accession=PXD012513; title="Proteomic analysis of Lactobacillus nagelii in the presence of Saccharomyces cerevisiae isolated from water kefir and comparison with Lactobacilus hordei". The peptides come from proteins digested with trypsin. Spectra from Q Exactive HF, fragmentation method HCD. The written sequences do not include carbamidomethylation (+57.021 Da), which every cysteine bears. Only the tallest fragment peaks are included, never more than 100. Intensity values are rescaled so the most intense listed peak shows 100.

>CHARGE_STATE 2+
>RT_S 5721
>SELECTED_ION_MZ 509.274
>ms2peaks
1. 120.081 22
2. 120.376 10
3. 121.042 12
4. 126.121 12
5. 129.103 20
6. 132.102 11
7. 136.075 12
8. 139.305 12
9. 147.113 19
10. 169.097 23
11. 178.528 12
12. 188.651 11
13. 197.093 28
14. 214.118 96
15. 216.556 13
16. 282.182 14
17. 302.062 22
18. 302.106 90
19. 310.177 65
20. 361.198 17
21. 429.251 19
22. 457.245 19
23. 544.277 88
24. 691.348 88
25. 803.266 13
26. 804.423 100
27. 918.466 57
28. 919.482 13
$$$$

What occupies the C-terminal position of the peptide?
The residue is lysine (K).

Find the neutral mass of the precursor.
A neutral mass of 1016.533 Da follows from (m/z − 1.00728) × 2.

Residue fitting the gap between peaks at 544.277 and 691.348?
The observed gap, 147.071, agrees with the residue mass of phenylalanine (F), 147.068.

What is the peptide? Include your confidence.
#1 VNLFSFYK (confidence 0.99)

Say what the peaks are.
- y1, 147.113
- y2, 310.177
- y3, 457.245
- y4, 544.277
- y5, 691.348
- y6, 804.423
- y7, 918.466
- b2, 214.118
- y1-18, 129.103
- b2-17, 197.093
- imm(F), 120.081
- imm(Y), 136.075

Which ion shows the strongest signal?
The peak at m/z 804.423 belongs to y6, i.e. the last 6 residues (LFSFYK), charge 1+.

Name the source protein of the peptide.
Acetyltransferase (BSQ49_07785, A0A3S6QPX6, Liquorilactobacillus hordei), residues 67 to 74.

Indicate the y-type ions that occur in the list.
y1, y2, y3, y4, y5, y6 and y7.